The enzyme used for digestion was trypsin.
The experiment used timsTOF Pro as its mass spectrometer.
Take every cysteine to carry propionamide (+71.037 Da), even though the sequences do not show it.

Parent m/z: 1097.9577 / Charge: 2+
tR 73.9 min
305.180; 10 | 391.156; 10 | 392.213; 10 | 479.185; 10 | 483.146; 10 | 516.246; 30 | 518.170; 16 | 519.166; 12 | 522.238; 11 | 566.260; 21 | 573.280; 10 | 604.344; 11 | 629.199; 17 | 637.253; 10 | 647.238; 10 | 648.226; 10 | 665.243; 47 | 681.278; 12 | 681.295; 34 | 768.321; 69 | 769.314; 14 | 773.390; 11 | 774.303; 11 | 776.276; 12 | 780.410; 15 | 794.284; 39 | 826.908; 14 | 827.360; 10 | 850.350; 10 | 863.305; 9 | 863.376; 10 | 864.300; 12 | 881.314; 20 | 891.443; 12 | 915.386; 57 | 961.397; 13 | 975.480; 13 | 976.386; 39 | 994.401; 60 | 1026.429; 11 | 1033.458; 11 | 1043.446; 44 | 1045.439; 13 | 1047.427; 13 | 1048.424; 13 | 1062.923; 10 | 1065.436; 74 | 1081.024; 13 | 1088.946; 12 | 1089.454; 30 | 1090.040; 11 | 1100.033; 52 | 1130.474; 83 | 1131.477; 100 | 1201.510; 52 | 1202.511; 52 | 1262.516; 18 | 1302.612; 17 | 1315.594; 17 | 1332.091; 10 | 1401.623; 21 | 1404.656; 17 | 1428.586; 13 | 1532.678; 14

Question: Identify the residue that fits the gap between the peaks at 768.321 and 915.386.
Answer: That is a gap of 147.065, so it matches phenylalanine (F) (residue mass 147.068).

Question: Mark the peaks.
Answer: {"y3+": 305.180, "y4+": 392.213, "y5+": 566.260, "y6+": 681.295, "y7+": 768.321, "y8+": 915.386, "y9+": 1043.446, "y10+": 1130.474, "y11+": 1201.510, "y13+": 1401.623, "y17++": 961.397, "b5+": 518.170, "b6+": 665.243, "b7+": 794.284, "b8+": 881.314, "b9+": 994.401, "b10+": 1065.436, "y9-NH3+": 1026.429, "y19-H2O++": 1045.439, "b6-H2O+": 647.238, "b7-H2O+": 776.276, "b8-H2O+": 863.305, "b9-H2O+": 976.386, "b10-H2O+": 1047.427, "b12-H2O+": 1262.516, "prec-H2O++": 1088.946, "prec-NH3++": 1089.454, "b10-H2O+ iso1": 1048.424, "y10+ iso1": 1131.477, "y11+ iso1": 1202.511}

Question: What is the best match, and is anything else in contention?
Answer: SGEEDFESLASQFSDCSSAK
Confidence in the match: 0.99